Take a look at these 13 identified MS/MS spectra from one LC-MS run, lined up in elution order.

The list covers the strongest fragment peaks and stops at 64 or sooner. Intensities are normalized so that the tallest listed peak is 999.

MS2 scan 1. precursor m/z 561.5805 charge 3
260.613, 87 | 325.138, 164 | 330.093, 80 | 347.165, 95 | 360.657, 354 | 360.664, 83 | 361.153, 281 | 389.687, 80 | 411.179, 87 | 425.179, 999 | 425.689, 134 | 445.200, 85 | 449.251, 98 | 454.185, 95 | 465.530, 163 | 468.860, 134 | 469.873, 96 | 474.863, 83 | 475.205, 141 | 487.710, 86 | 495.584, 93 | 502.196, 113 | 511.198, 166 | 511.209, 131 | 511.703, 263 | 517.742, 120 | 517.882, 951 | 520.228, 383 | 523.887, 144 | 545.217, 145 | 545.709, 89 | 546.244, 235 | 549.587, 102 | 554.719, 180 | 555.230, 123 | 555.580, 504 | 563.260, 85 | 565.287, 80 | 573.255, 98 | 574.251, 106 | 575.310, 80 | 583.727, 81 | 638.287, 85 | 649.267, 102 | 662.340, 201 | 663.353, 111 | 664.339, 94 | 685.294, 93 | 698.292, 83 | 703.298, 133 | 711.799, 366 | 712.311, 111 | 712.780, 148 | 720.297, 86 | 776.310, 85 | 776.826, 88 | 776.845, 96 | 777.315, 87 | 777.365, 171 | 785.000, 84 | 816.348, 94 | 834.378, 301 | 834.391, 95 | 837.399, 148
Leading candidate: [Gln->pyro-Glu]-QRDHEAEGDSGKEEL [0.99]
Observed mass: 1681.720 Da
Peak annotations:
| m/z | ion |
|---|---|
| 260.613 | b4^2 |
| 325.138 | b5^2 |
| 360.657 | b6^2 |
| 425.179 | b7^2 |
| 502.196 | b9-H2O^2 |
| 511.198 | b9^2 |
| 517.742 | y10^2 |
| 520.228 | b4 |
| 545.709 | b10-H2O^2 |
| 554.719 | b10^2 |
| 555.580 | precursor-H2O^3 |
| 573.255 | y11-H2O^2 |
| 575.310 | y5 |
| 649.267 | b5 |
| 662.340 | y6 |
| 703.298 | b13-NH3^2 |
| 711.799 | b13^2 |
| 720.297 | b6 |
| 776.310 | b14^2 |
| 777.365 | y7 |
| 834.378 | y8 |

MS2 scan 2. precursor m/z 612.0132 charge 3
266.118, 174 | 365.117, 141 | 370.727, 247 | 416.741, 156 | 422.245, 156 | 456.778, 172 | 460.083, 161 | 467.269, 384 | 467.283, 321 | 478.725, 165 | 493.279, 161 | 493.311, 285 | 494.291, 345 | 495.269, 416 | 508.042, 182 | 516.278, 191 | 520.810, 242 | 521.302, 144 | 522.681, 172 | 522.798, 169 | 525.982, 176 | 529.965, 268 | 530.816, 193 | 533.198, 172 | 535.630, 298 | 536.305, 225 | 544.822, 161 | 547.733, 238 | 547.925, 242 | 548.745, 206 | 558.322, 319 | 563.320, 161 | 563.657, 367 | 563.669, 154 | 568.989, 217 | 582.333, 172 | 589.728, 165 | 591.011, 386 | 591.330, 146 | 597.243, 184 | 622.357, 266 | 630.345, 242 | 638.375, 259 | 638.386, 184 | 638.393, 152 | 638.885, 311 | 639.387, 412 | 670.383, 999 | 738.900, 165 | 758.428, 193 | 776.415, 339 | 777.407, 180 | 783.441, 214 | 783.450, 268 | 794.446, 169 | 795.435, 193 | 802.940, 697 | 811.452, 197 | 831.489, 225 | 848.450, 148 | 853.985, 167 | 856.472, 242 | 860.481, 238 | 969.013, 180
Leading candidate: TKAGHPPAVKAGGM[Oxidation]RIVQ [0.90]
Observed mass: 1833.018 Da
Peak annotations:
| m/z | ion |
|---|---|
| 493.311 | internal-PPAVK |
| 494.291 | b10^2 |
| 495.269 | b5 |
| 520.810 | b11-H2O^2 |
| 521.302 | b11-NH3^2 |
| 535.630 | y16^3 |
| 558.322 | b12^2 |
| 638.386 | y13-CH4SO^2 |
| 670.383 | y13^2 |
| 738.900 | y14^2 |
| 776.415 | y7 |
| 783.450 | y8-CH4SO |
| 802.940 | y16^2 |

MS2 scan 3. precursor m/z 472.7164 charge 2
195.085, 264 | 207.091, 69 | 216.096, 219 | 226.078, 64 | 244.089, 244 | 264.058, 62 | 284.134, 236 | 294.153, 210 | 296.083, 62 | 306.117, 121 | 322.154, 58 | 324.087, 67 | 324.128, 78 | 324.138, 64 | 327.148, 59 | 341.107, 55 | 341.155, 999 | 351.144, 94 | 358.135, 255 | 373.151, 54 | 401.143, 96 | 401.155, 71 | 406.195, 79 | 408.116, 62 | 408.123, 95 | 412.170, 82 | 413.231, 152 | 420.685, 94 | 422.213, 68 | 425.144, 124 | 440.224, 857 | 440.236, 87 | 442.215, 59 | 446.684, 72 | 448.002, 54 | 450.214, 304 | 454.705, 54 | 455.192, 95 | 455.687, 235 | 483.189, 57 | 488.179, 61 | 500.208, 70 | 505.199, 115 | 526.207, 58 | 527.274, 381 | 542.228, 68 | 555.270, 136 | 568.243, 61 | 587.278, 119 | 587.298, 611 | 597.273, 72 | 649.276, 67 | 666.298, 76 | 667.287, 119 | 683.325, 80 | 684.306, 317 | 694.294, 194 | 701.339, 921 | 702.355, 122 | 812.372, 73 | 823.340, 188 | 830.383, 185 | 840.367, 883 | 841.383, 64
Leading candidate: NENFVGHQ [0.99]
Observed mass: 943.418 Da
Peak annotations:
| m/z | ion |
|---|---|
| 195.085 | internal-GH |
| 216.096 | a2 |
| 244.089 | b2 |
| 284.134 | y2 |
| 294.153 | y5^2 |
| 324.128 | y3-NH3 |
| 341.107 | b3-NH3 |
| 341.155 | y3 |
| 358.135 | b3 |
| 422.213 | y4-H2O |
| 440.224 | y4 |
| 488.179 | b4-NH3 |
| 505.199 | b4 |
| 587.298 | y5 |
| 684.306 | y6-NH3 |
| 701.339 | y6 |
| 812.372 | y7-H2O |
| 830.383 | y7 |

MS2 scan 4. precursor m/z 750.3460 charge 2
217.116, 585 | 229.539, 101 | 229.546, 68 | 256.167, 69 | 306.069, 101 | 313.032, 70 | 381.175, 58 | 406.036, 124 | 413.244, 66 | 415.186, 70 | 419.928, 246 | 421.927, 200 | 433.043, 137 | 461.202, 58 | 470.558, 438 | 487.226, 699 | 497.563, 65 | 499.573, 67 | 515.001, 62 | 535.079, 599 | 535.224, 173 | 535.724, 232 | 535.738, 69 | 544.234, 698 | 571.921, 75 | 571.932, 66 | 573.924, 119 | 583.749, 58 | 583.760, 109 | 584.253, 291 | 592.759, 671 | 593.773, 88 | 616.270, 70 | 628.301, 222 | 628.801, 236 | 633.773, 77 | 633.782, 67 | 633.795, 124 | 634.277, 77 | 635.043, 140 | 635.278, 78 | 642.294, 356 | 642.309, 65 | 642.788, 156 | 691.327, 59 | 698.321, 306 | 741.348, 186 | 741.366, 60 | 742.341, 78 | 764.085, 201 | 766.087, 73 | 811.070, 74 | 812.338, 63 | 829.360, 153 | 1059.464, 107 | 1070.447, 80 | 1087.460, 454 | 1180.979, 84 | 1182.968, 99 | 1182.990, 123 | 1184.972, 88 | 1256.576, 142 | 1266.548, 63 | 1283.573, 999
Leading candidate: ARSGDPNMGNSPVPT [0.90]
Observed mass: 1498.677 Da
Peak annotations:
| m/z | ion |
|---|---|
| 217.116 | y2 |
| 413.244 | y4 |
| 415.186 | b8^2 |
| 487.226 | b5 |
| 535.224 | b11-H2O^2 |
| 535.724 | b11-NH3^2 |
| 544.234 | b11^2 |
| 583.749 | b12-H2O^2 |
| 584.253 | b12-NH3^2 |
| 592.759 | b12^2 |
| 633.782 | b13-NH3^2 |
| 642.294 | b13^2 |
| 698.321 | b7 |
| 741.348 | precursor-H2O^2 |
| 812.338 | b8-NH3 |
| 829.360 | b8 |
| 1059.464 | a11 |
| 1070.447 | b11-NH3 |
| 1087.460 | b11 |
| 1266.548 | b13-NH3 |
| 1283.573 | b13 |

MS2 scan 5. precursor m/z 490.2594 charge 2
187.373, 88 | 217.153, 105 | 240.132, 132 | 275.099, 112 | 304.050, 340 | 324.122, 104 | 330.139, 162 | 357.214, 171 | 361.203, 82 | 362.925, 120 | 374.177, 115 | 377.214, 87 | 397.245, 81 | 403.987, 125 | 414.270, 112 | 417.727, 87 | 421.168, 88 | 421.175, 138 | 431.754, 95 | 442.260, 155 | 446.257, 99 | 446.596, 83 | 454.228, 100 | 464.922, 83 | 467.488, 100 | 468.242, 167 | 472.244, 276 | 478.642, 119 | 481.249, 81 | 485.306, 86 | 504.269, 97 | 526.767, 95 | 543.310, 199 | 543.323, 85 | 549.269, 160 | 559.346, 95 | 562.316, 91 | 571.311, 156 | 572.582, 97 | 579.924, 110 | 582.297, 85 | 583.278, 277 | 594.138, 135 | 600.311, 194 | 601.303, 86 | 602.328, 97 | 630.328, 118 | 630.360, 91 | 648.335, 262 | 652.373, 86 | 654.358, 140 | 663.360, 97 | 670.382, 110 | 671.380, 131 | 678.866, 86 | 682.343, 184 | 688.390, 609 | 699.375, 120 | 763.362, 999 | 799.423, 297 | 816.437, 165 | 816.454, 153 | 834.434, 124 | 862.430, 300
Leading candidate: YQEKVDVV [0.99]
Observed mass: 978.504 Da
Peak annotations:
| m/z | ion |
|---|---|
| 217.153 | y2 |
| 275.099 | b2-NH3 |
| 357.214 | internal-EKV |
| 421.175 | b3 |
| 472.244 | internal-EKVD |
| 481.249 | precursor-H2O^2 |
| 549.269 | b4 |
| 559.346 | y5 |
| 630.328 | b5-H2O |
| 648.335 | b5 |
| 670.382 | y6-H2O |
| 688.390 | y6 |
| 763.362 | b6 |
| 799.423 | y7-NH3 |
| 816.454 | y7 |
| 834.434 | a7 |
| 862.430 | b7 |

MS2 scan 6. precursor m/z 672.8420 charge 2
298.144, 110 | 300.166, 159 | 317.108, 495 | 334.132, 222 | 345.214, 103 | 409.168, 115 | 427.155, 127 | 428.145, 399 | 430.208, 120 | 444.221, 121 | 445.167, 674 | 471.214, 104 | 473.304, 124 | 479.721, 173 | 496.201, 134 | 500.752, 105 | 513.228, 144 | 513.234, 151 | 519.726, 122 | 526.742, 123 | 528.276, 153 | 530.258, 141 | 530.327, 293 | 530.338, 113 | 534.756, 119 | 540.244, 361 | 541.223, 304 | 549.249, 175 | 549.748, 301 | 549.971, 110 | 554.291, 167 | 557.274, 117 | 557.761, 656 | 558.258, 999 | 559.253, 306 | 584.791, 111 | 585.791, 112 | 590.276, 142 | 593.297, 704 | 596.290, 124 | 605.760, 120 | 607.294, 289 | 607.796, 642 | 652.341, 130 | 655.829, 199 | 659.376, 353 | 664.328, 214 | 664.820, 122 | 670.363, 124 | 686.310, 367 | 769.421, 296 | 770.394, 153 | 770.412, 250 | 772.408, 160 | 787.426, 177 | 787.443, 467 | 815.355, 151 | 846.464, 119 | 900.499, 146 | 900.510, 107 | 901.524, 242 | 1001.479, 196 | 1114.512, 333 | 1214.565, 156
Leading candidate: SDNQLQEGKNVI [0.99]
Observed mass: 1343.669 Da
Peak annotations:
| m/z | ion |
|---|---|
| 300.166 | internal-GKN |
| 317.108 | b3 |
| 345.214 | y3 |
| 427.155 | b4-H2O |
| 428.145 | b4-NH3 |
| 445.167 | b4 |
| 473.304 | y4 |
| 530.258 | a5 |
| 530.327 | y5 |
| 540.244 | b5-H2O |
| 541.223 | b5-NH3 |
| 549.249 | b10-NH3^2 |
| 557.761 | b10^2 |
| 558.258 | b5 |
| 607.294 | b11^2 |
| 659.376 | y6 |
| 664.328 | precursor-NH3^2 |
| 686.310 | b6 |
| 769.421 | y7-H2O |
| 770.412 | y7-NH3 |
| 787.426 | y7 |
| 815.355 | b7 |
| 900.510 | y8 |
| 1114.512 | b10 |

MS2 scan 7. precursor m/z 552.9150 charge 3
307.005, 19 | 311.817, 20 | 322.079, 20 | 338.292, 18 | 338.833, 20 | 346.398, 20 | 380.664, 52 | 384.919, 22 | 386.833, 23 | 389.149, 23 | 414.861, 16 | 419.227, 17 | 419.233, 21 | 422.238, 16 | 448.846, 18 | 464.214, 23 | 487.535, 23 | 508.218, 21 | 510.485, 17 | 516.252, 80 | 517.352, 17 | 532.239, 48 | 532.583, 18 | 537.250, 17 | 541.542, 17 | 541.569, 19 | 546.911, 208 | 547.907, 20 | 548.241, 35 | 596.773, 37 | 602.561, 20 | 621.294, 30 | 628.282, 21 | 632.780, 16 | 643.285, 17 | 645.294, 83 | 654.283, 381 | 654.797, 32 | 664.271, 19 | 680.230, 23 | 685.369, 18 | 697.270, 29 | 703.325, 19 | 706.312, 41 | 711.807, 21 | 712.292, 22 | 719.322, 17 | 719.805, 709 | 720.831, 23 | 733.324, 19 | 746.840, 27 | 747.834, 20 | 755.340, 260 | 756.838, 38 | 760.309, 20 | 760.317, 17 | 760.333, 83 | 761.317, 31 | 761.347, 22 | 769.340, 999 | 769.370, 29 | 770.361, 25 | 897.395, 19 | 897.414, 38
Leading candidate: TRSGNEDEFRDMVT [0.99]
Observed mass: 1655.723 Da
Peak annotations:
| m/z | ion |
|---|---|
| 380.664 | b7^2 |
| 516.252 | b5 |
| 546.911 | precursor-H2O^3 |
| 596.773 | b10^2 |
| 621.294 | y5 |
| 645.294 | b6 |
| 654.283 | b11^2 |
| 719.805 | b12^2 |
| 760.317 | b7 |
| 760.333 | b13-H2O^2 |
| 769.340 | b13^2 |
| 897.414 | y7 |

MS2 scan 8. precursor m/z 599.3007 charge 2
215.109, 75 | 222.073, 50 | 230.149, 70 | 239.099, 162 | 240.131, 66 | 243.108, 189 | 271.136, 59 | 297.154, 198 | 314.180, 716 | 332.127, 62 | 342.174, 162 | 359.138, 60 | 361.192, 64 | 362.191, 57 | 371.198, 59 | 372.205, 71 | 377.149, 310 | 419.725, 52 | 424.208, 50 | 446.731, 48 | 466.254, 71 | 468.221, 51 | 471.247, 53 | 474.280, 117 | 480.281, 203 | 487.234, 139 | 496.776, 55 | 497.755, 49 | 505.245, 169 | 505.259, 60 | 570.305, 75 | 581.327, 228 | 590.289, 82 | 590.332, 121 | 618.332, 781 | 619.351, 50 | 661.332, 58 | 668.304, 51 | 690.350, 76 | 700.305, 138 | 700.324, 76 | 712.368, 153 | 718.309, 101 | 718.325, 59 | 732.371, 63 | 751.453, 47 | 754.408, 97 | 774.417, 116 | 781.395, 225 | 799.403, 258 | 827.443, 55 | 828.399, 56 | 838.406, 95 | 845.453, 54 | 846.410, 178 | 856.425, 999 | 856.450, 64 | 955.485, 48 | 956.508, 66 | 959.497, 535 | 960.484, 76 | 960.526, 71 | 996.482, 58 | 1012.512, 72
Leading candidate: GGAGVGSMTKIYG [0.99]
Observed mass: 1196.587 Da
Peak annotations:
| m/z | ion |
|---|---|
| 230.149 | internal-TK |
| 239.099 | y2 |
| 243.108 | b4 |
| 314.180 | a5 |
| 342.174 | b5 |
| 361.192 | internal-MTK |
| 377.149 | internal-GSMT |
| 468.221 | b7-H2O |
| 471.247 | b11-H2O^2 |
| 480.281 | y4 |
| 497.755 | y10-H2O^2 |
| 581.327 | y5 |
| 590.289 | precursor-H2O^2 |
| 700.305 | b9-H2O |
| 712.368 | y6 |
| 718.325 | b9 |
| 781.395 | y7-H2O |
| 799.403 | y7 |
| 828.399 | b10-H2O |
| 838.406 | y8-H2O |
| 846.410 | b10 |
| 856.425 | y8 |
| 955.485 | y9 |
| 959.497 | b11 |
| 1012.512 | y10 |

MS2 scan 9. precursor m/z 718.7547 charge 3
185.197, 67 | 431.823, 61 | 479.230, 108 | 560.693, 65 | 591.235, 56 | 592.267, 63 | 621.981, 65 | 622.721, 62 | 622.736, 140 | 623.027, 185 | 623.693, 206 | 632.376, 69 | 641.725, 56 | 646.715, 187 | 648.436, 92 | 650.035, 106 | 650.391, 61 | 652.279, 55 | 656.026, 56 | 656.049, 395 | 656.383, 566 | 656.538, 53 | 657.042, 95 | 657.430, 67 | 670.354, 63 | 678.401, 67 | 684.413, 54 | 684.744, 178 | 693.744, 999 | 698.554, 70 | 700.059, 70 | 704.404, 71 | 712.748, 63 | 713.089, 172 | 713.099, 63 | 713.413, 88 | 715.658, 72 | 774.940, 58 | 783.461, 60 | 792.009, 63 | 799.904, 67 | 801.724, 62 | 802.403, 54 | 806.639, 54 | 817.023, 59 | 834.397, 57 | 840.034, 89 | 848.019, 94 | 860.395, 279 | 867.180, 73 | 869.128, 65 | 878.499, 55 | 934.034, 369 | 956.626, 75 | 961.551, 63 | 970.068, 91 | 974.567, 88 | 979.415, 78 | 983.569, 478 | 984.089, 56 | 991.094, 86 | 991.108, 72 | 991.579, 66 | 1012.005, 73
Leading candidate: [Acetyl]-MDTSRVQPIKLARVTKVLG [0.90]
Observed mass: 2153.242 Da
Peak annotations:
| m/z | ion |
|---|---|
| 479.230 | b8^2 |
| 712.748 | precursor-H2O^3 |
| 860.395 | b7 |
| 934.034 | b16^2 |
| 956.626 | y9 |
| 974.567 | b17-H2O^2 |
| 983.569 | b17^2 |
| 991.094 | y18^2 |

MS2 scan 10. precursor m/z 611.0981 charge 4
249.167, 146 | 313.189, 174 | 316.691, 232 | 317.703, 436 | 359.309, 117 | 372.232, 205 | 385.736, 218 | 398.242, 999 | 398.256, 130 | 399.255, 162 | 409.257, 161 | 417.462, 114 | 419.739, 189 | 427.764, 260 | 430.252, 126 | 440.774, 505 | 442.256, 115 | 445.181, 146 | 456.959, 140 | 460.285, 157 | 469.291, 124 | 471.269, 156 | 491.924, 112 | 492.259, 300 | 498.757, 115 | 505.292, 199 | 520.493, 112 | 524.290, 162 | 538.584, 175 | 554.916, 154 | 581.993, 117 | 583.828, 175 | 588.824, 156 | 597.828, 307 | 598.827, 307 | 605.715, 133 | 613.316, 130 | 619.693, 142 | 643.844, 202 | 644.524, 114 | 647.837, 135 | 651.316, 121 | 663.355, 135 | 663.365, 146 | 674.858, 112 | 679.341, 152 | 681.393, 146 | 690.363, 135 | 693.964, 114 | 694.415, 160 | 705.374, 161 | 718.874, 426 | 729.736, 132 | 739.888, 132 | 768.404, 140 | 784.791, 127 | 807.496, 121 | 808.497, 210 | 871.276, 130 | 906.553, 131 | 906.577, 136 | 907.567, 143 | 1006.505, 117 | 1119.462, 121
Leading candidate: FLARRTNSTFNQVVLKRLFM [0.90]
Observed mass: 2440.363 Da
Peak annotations:
| m/z | ion |
|---|---|
| 430.252 | b7^2 |
| 471.269 | b4-NH3 |
| 524.290 | b9^2 |
| 588.824 | b10-H2O^2 |
| 597.828 | b10^2 |
| 694.415 | y5 |
| 718.874 | b12^2 |
| 768.404 | b13^2 |
| 807.496 | y6 |
| 906.553 | y7 |

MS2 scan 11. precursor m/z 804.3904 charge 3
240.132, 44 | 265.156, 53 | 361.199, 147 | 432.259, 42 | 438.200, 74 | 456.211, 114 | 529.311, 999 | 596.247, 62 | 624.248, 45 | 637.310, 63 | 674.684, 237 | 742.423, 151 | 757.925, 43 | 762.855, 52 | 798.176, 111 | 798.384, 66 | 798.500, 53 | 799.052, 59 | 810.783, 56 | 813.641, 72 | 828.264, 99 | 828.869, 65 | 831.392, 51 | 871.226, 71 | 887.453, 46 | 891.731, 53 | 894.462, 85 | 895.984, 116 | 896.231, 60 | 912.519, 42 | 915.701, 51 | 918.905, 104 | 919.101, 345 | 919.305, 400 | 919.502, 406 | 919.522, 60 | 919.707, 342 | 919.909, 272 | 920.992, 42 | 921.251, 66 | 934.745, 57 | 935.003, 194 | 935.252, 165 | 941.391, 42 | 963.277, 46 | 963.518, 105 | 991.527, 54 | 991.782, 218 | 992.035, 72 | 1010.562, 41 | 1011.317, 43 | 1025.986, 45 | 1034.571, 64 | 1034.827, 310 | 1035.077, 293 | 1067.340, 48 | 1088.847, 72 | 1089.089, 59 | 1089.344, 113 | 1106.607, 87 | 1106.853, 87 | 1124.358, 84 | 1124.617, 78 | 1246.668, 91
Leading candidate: [Gln->pyro-Glu]-QYDPHTSDGRTAIVHLFEWR [0.90]
Observed mass: 2410.149 Da
Peak annotations:
| m/z | ion |
|---|---|
| 361.199 | y2 |
| 596.247 | a5 |
| 624.248 | b5 |
| 637.310 | y4 |
| 674.684 | y17^3 |
| 762.855 | b14^2 |
| 798.384 | precursor-H2O^3 |
| 831.392 | b15^2 |
| 887.453 | y6 |
| 894.462 | y15^2 |
| 1025.986 | b18^2 |

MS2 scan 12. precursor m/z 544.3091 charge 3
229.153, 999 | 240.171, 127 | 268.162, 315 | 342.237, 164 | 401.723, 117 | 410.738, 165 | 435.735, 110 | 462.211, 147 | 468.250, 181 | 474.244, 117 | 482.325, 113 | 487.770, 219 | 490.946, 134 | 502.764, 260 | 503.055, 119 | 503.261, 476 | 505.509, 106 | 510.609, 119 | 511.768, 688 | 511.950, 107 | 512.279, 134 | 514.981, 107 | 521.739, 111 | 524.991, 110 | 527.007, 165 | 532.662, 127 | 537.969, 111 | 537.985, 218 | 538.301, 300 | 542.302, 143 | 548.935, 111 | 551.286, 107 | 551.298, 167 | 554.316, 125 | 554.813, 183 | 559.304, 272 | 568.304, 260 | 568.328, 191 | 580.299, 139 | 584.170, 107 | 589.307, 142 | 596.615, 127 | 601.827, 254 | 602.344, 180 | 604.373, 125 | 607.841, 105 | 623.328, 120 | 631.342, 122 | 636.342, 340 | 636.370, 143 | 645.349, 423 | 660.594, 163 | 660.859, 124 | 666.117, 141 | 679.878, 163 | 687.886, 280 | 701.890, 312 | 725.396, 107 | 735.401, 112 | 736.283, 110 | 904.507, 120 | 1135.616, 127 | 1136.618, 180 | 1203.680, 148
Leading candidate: HLKEAGALDSLPGIPL [0.90]
Observed mass: 1629.905 Da
Peak annotations:
| m/z | ion |
|---|---|
| 229.153 | y2 |
| 342.237 | y3 |
| 410.738 | b8^2 |
| 468.250 | b9^2 |
| 502.764 | b10-H2O^2 |
| 503.261 | b10-NH3^2 |
| 511.768 | b10^2 |
| 538.301 | precursor-H2O^3 |
| 559.304 | b11-H2O^2 |
| 568.304 | b11^2 |
| 607.841 | b12-H2O^2 |
| 636.342 | b6 |
| 645.349 | b13^2 |
| 701.890 | b14^2 |
| 1135.616 | b11 |
| 1136.618 | b11 M+1 |

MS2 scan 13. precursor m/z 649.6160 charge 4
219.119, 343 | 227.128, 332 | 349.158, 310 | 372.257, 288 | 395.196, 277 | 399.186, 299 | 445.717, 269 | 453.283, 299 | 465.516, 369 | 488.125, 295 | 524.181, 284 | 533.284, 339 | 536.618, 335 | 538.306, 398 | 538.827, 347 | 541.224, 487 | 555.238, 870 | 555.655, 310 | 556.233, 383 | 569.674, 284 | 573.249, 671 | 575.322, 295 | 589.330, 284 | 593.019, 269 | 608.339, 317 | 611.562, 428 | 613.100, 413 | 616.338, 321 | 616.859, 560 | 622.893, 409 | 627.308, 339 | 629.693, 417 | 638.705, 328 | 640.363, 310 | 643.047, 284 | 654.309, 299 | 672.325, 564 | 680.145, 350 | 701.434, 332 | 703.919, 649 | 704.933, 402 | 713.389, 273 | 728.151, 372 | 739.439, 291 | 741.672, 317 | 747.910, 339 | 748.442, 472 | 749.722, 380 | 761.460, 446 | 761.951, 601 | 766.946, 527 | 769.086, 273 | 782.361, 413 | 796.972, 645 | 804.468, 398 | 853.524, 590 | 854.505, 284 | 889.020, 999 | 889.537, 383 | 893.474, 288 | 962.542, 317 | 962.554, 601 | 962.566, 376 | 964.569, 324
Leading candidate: LDQDTVFALANYILFKGKWKKP [0.90]
Observed mass: 2594.435 Da
Peak annotations:
| m/z | ion |
|---|---|
| 372.257 | y3 |
| 555.238 | b5-H2O |
| 556.233 | b5-NH3 |
| 573.249 | b5 |
| 593.019 | y15^3 |
| 622.893 | y10^2 |
| 654.309 | b6-H2O |
| 672.325 | b6 |
| 761.460 | y12^2 |
| 796.972 | y13^2 |
| 853.524 | y14^2 |
| 889.020 | y15^2 |
| 962.566 | y16^2 |

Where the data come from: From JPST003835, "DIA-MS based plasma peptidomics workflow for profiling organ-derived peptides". Sample from Mus musculus. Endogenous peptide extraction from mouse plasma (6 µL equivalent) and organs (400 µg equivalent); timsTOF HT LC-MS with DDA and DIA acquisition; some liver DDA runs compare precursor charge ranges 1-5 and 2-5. Protease digestion: not performed. Spectra were acquired on timsTOF HT.